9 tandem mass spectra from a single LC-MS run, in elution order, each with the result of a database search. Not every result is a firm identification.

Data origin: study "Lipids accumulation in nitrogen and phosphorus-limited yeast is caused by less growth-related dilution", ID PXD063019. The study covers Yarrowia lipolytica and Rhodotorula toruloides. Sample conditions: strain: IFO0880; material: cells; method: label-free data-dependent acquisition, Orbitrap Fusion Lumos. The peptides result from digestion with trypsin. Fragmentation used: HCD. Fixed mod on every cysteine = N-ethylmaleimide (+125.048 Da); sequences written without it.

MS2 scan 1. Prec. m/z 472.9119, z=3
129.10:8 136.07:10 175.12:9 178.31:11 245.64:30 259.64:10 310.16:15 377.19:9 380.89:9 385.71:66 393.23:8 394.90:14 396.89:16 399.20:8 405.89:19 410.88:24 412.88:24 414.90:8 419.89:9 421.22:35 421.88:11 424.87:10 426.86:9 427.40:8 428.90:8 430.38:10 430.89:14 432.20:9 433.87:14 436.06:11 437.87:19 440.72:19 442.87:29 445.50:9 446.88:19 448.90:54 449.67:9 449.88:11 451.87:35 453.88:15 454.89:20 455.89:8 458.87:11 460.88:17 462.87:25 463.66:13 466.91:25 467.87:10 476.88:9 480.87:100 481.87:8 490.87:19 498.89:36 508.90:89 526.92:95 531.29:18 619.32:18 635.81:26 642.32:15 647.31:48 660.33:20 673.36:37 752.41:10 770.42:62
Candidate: YRTPEPGSRPEK (0.85)
Error: -1.3 ppm | Backbone bonds with an ion: 5 of 11 | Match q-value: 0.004 | Measured neutral mass: 1415.714 Da
Marked peaks:
* 385.71 = y7^2
* 770.42 = y7
* 647.31 = b5
* 673.36 = y6
* 421.22 = b3
* 635.81 = b11^2
* 466.91 = p-18^3
* 619.32 = a5
* 136.07 = imm. Y
* 752.41 = y7-18
* 259.64 = b4^2
* 377.19 = y7-17^2
* 129.10 = y1-18
* 393.23 = a3

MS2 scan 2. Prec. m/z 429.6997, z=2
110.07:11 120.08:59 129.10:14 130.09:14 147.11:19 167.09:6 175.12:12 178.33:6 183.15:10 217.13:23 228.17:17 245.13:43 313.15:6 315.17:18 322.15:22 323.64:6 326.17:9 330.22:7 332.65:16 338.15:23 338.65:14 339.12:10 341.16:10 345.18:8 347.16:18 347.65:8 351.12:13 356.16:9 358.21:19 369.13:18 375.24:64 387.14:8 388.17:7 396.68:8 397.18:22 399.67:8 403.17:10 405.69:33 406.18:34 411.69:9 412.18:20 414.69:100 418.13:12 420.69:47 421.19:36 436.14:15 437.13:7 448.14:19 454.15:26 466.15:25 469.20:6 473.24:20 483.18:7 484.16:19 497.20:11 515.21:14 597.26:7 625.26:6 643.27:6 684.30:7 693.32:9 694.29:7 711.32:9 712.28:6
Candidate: FPLDQSK plus an aluminium ion in place of three protons (+23.958 Da), site not determined (0.90)
Measured neutral mass: 857.385 Da
Marked peaks:
* 120.08 = imm. F
* 420.69 = p-18^2
* 245.13 = b2
* 421.19 = p-17^2
* 217.13 = a2
* 147.11 = y1
* 358.21 = b3
* 484.16 = y4-17
* 347.16 = y6-18^2
* 130.09 = y1-17
* 129.10 = y1-18
* 497.20 = b4
* 711.32 = y6
* 693.32 = y6-18
* 356.16 = y6^2
* 347.65 = y6-17^2
* 345.18 = y3-17
* 330.22 = a3
* 597.26 = a5
* 483.18 = y4-18
* 469.20 = a4
* 712.28 = b6
* 625.26 = b5

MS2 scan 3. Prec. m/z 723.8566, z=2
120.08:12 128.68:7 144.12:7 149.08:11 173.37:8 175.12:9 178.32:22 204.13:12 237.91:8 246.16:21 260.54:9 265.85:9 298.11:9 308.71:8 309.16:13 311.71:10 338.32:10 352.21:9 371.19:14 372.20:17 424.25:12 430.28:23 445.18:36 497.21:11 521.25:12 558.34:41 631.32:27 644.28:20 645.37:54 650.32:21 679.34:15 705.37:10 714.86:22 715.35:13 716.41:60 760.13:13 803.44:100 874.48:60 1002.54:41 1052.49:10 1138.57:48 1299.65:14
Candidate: FGSH[+15.9949]QASASGAALRA (0.70)
Measured neutral mass: 1445.699 Da
Marked peaks:
* 803.44 = y9
* 716.41 = y8
* 874.48 = y10
* 645.37 = y7
* 1138.57 = y12-17
* 1002.54 = y11
* 558.34 = y6
* 445.18 = b4
* 430.28 = y4
* 714.86 = p-18^2
* 650.32 = y14^2
* 246.16 = y2
* 644.28 = b6
* 679.34 = b14^2
* 1299.65 = y14
* 715.35 = p-17^2
* 120.08 = imm. F
* 298.11 = internal-GSH[+15.9949]

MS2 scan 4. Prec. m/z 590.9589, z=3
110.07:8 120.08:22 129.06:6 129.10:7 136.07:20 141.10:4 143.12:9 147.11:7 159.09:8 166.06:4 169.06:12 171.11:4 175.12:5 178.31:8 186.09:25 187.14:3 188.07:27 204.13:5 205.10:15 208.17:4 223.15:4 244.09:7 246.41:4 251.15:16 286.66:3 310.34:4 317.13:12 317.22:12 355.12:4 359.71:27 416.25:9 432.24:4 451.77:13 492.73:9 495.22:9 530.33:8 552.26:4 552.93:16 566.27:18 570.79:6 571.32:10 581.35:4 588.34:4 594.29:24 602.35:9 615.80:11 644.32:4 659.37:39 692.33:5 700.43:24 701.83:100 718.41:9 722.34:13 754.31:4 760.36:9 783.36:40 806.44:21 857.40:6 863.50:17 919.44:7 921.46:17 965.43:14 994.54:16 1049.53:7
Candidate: LHDQ[+0.9840]VQQDFGGLDGLK (0.98)
Error: -2.0 ppm | Backbone bonds with an ion: 11 of 15 | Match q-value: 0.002 | Measured neutral mass: 1769.855 Da
Marked peaks:
* 659.37 = y7
* 594.29 = b5
* 120.08 = imm. F
* 806.44 = y8
* 921.46 = y9
* 251.15 = b2
* 965.43 = b8
* 722.34 = b6
* 317.22 = y3
* 495.22 = b4
* 602.35 = y6
* 110.07 = imm. H
* 129.10 = y1-18
* 1049.53 = y10
* 147.11 = y1
* 223.15 = a2
* 432.24 = y4

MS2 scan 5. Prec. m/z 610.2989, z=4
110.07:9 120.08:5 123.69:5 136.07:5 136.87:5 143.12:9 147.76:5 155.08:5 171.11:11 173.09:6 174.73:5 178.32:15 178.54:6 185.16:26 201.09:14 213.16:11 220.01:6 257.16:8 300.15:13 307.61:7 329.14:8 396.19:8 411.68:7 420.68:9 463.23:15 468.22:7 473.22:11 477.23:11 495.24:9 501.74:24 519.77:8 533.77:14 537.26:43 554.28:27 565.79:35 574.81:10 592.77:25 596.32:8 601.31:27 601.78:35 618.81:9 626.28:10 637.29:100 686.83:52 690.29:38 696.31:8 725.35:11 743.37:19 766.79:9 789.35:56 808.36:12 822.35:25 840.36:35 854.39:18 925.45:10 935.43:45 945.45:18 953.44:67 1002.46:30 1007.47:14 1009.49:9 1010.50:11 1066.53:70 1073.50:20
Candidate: VWDHASGSLLVAEAGGVVSDM[+15.9949]HGK (0.55); else VWDHASGSILVAEAGGVVSDM[+15.9949]HGK (0.30); else VWDHASGSILVAEAGGVVSDMH[+15.9949]GK (0.05)
Measured neutral mass: 2437.166 Da
Marked peaks, taking the likeliest candidate:
* 637.29 = y13^2
* 1066.53 = b10
* 953.44 = b9
* 789.35 = y7
* 686.83 = y14^2
* 935.43 = b9-18
* 537.26 = y11^2
* 690.29 = y6
* 840.36 = b8
* 601.78 = y12^2
* 1002.46 = y10
* 185.16 = internal-LV-28
* 592.77 = y12-18^2
* 822.35 = b8-18
* 501.74 = y10^2
* 1073.50 = y11
* 743.37 = y15^2
* 945.45 = y9
* 201.09 = internal-AE
* 533.77 = b10^2
* 300.15 = internal-VAE
* 213.16 = internal-LV
* 1010.50 = y21-18^2
* 477.23 = b9^2
* 473.22 = y9^2
* 171.11 = internal-VA
* 925.45 = a9
* 626.28 = y6-64
* 420.68 = b8^2
* 143.12 = internal-VA-28
* 110.07 = imm. H
* 618.81 = b12^2
* 696.31 = b6
* 411.68 = b8-18^2
* 468.22 = b9-18^2
* 173.09 = internal-AE-28

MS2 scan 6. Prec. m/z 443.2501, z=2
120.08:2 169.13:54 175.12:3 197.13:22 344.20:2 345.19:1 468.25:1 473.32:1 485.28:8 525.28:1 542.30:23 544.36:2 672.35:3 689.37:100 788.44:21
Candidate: PVFGPNVR (0.99)
Error: -1.3 ppm | Backbone bonds with an ion: 5 of 7 | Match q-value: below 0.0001 | Measured neutral mass: 884.486 Da
Marked peaks:
* 689.37 = y6
* 169.13 = a2
* 542.30 = y5
* 197.13 = b2
* 788.44 = y7
* 485.28 = y4
* 175.12 = y1
* 672.35 = y6-17
* 344.20 = b3
* 120.08 = imm. F
* 468.25 = y4-17
* 525.28 = y5-17
* 345.19 = y6^2

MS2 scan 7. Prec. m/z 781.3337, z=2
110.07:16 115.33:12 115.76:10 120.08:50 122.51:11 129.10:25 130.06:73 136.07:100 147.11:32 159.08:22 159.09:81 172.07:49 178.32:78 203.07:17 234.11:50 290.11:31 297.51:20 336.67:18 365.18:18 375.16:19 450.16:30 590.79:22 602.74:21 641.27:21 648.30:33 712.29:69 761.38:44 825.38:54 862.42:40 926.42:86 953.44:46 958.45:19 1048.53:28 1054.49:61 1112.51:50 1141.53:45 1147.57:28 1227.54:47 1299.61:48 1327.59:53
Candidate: GNYDWTIAM[+15.9949]EW[+31.9898]K (0.90)
Error: -1.7 ppm | Backbone bonds with an ion: 9 of 11 | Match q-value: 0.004 | Measured neutral mass: 1560.653 Da
Marked peaks:
* 136.07 = imm. Y
* 926.42 = y7
* 159.09 = imm. W
* 712.29 = y5
* 825.38 = y6
* 1112.51 = y8
* 172.07 = b2
* 1227.54 = y9
* 761.38 = y6-64
* 862.42 = y7-64
* 648.30 = y5-64
* 147.11 = y1
* 450.16 = b4
* 129.10 = y1-18
* 641.27 = y4
* 365.18 = y2

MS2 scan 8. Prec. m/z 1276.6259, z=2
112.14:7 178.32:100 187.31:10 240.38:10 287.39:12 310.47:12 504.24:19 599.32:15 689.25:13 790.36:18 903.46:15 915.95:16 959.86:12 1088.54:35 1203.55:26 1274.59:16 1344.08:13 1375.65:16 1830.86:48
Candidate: SFSSILSPSLSATAN[+0.9840]GGALGEANGASGK (0.90)
Error: -1.2 ppm | Backbone bonds with an ion: 7 of 27 | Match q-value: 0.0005 | Measured neutral mass: 2551.237 Da
Marked peaks:
* 1830.86 = y21
* 1088.54 = y13
* 1203.55 = y14
* 504.24 = b5-18
* 790.36 = y9
* 1274.59 = y15
* 1375.65 = y16
* 915.95 = y21^2
* 903.46 = y10

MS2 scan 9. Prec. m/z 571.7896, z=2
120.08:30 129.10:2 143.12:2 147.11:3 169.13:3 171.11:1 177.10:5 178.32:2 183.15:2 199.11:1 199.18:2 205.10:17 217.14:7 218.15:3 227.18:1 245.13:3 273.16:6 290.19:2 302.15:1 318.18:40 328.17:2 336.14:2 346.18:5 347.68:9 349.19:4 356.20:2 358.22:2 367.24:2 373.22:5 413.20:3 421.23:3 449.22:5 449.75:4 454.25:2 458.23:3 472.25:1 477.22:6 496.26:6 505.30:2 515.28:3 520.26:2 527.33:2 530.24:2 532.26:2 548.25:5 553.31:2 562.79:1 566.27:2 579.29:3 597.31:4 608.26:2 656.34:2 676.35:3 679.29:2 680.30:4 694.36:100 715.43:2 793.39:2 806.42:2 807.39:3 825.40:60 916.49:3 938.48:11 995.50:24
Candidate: FGIMPTFMAK (0.99)
Error: -1.5 ppm | Backbone bonds with an ion: 9 of 9 | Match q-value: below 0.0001 | Measured neutral mass: 1141.565 Da
Marked peaks:
* 694.36 = y6
* 825.40 = y7
* 318.18 = b3
* 120.08 = imm. F
* 995.50 = y9
* 205.10 = b2
* 938.48 = y8
* 347.68 = y6^2
* 217.14 = internal-IM-28
* 496.26 = y4
* 477.22 = internal-MPTF
* 449.22 = b4
* 177.10 = a2
* 548.25 = internal-PTFMA
* 346.18 = internal-PTF
* 349.19 = y3
* 597.31 = y5
* 413.20 = y7^2
* 147.11 = y1
* 218.15 = y2
* 676.35 = y6-18
* 245.13 = internal-IM
* 807.39 = y7-18
* 421.23 = a4
* 579.29 = y5-18
* 290.19 = a3
* 328.17 = internal-PTF-18
* 129.10 = y1-18
* 143.12 = internal-GI-28
* 171.11 = internal-GI
* 302.15 = internal-GIM
* 562.79 = p-18^2
* 199.11 = internal-PT